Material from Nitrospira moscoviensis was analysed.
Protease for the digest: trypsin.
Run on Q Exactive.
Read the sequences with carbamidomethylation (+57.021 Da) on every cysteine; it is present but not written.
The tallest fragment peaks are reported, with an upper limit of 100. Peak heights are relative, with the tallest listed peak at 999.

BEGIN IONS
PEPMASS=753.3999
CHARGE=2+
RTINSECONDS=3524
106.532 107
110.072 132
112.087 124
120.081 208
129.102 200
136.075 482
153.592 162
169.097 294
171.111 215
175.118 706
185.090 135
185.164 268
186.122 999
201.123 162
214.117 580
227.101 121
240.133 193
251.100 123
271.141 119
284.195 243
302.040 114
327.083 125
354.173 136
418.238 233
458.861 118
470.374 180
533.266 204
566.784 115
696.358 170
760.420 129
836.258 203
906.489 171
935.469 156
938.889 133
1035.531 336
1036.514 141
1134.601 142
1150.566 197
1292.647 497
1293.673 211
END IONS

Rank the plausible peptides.
NVGTVEFLLDKDR
Posterior probability: 99%
Next best: none in contention

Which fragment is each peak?
y1 175.118 | y3 418.238 | y4 533.266 | y7 906.489 | y8 1035.531 | y9 1134.601 | b2 214.117 | b3 271.141 | b4-H2O 354.173 | a2 186.122 | int TV 201.123 | immonium R-NH3 112.087 | immonium F 120.081

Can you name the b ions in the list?
b2 and b3.